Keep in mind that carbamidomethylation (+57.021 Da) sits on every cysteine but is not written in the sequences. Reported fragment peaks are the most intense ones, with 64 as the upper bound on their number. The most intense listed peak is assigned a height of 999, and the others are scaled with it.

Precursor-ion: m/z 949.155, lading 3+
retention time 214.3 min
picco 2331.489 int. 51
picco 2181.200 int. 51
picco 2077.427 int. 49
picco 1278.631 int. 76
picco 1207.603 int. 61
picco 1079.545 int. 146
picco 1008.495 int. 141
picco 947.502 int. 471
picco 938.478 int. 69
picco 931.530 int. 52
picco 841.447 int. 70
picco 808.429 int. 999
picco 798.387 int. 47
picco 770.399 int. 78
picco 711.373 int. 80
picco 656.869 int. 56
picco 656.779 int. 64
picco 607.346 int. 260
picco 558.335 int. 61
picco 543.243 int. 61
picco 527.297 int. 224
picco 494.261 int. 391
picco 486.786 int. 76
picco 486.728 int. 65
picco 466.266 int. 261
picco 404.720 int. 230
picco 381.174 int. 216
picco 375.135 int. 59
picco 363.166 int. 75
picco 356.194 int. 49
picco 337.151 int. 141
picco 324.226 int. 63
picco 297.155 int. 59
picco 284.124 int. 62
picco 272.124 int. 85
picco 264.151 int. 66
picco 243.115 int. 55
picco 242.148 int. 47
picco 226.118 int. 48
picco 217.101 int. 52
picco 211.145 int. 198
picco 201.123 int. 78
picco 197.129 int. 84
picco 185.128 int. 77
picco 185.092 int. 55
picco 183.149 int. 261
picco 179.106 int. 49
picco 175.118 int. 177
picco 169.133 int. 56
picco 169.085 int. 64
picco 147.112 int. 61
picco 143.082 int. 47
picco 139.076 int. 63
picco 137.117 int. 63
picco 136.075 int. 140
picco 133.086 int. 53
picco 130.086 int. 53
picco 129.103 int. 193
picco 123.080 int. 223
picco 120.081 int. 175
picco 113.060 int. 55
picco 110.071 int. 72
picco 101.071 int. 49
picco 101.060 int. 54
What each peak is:
  175.118 y1
  527.297 y5
  264.151 y5++
  711.373 y7
  356.194 y7++
  808.429 y8
  404.720 y8++
  1008.495 y10
  1079.545 y11
  1207.603 y12
  1278.631 y13
  284.124 b3
  381.174 b4
  494.261 b5
  607.346 b6
  770.399 b7
  841.447 b8
  363.166 b4-H2O
  466.266 a5
  143.082 AA internal
  183.149 PL-CO internal
  185.092 PS internal
  185.128 AL internal
  211.145 PL internal
  272.124 AAE internal
  324.226 PLL internal
  101.071 immonium Q
  136.075 immonium Y
Possible sequences:
1. (pyro)-QATPLLYALAAEAEAAAQAAEPPSPPASR - 99%
Mods: cyclisation to pyroglutamate on the N-terminus; Molecular formula: C126H197N33O42; Calculated mass: 2844.4294 Da; Bonds covered: 14 of 28; Observed mass: 2844.443 Da

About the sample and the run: organism=Homo sapiens. Sample details: material: breast tumour tissue (FFPE) spiked with super-SILAC mix. Digestion protease: trypsin. MS2 fragmentation method: HCD.